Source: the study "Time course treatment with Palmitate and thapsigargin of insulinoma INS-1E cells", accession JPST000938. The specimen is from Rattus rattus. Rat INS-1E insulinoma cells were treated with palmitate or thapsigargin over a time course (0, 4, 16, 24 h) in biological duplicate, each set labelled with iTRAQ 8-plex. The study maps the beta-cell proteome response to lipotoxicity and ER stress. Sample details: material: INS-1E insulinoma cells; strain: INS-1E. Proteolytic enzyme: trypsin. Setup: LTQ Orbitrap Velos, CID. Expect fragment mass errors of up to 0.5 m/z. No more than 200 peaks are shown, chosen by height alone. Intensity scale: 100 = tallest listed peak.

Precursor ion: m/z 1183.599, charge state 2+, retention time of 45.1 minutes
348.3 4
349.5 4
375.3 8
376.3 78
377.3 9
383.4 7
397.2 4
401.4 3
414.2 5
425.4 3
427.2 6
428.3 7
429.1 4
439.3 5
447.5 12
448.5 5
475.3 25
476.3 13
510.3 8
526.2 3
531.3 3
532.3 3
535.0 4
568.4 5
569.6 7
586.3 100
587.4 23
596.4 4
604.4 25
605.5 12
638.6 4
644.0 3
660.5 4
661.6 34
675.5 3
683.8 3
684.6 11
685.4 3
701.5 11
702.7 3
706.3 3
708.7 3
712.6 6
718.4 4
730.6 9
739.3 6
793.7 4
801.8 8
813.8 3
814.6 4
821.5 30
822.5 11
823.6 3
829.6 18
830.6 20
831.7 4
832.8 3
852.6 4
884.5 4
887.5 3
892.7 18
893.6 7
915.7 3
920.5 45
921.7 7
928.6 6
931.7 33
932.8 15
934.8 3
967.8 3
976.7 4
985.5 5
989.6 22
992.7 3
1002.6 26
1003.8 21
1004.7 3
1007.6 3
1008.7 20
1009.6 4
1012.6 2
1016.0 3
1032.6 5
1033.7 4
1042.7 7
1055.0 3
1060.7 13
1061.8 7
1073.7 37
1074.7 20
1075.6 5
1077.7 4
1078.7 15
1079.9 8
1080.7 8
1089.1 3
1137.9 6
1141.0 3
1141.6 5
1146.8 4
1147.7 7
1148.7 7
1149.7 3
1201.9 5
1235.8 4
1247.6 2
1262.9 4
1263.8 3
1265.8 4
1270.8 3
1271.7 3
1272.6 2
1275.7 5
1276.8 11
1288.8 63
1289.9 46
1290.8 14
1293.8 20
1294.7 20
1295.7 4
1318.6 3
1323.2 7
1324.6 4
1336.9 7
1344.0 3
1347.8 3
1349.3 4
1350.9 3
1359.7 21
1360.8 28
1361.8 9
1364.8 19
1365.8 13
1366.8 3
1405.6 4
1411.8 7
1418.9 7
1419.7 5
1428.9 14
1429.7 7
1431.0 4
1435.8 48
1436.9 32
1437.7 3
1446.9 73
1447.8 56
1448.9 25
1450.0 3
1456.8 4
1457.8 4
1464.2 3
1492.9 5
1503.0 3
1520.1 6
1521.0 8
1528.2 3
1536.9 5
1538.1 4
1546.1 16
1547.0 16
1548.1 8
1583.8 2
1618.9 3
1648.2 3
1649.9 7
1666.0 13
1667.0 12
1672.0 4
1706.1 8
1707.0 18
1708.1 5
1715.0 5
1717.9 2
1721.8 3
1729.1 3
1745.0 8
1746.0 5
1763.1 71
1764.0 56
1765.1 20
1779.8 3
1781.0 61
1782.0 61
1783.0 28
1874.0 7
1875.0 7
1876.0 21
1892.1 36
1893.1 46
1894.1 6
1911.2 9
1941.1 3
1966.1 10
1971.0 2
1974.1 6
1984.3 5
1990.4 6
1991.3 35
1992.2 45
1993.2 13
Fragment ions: 401.4 is y3, 586.3 is y5, 701.5 is y6, 830.6 is y7, 931.7 is y8, 1002.6 is y9, 1073.7 is y10, 1288.8 is y12, 1359.7 is y13, 1446.9 is y14, 1546.1 is y15, 1706.1 is y16, 1763.1 is y17, 1892.1 is y18, 1991.3 is y19, 376.3 is b1, 475.3 is b2, 604.4 is b3, 661.6 is b4, 821.5 is b5, 920.5 is b6, 1007.6 is b7, 1078.7 is b8, 1293.8 is b10, 1364.8 is b11, 1435.8 is b12, 1536.9 is b13, 1666.0 is b14, 1781.0 is b15, 1966.1 is b17, 383.4 is y3-H2O, 684.6 is y6-NH3, 1270.8 is y12-H2O, 1428.9 is y14-H2O, 1745.0 is y17-H2O, 1874.0 is y18-H2O, 989.6 is b7-H2O, 1060.7 is b8-H2O, 1147.7 is b9-H2O, 1275.7 is b10-H2O, 1276.8 is b10-NH3, 1347.8 is b11-NH3, 1418.9 is b12-NH3, 447.5 is a2, 892.7 is a6, 377.3 is b1 iso1, 587.4 is y5 iso1, 605.5 is b3 iso1, 685.4 is y6-NH3 iso1, 822.5 is b5 iso1, 831.7 is y7 iso1, 921.7 is b6 iso1, 932.8 is y8 iso1, 1003.8 is y9 iso1, 1061.8 is b8-H2O iso1, 1074.7 is y10 iso1, 1079.9 is b8 iso1, 1289.9 is y12 iso1, 1294.7 is b10 iso1, 1365.8 is b11 iso1, 1419.7 is b12-NH3 iso1, 1436.9 is b12 iso1, 1447.8 is y14 iso1, 1538.1 is b13 iso1, 1547.0 is y15 iso1, 1667.0 is b14 iso1, 1764.0 is y17 iso1, 1782.0 is b15 iso1, 1893.1 is y18 iso1, 1992.2 is y19 iso1
Peptide call: [iTRAQ8plex]-AVEGC[Carbamidomethyl]VSASQAATEDGQLLR - 0.99
Modifications: an iTRAQ 8-plex tag on the N-terminus and carbamidomethylation on C5
Theoretical neutral mass: 2365.1850 Da
Share of listed intensity explained: 69%
Cleavages seen: 15 of 19
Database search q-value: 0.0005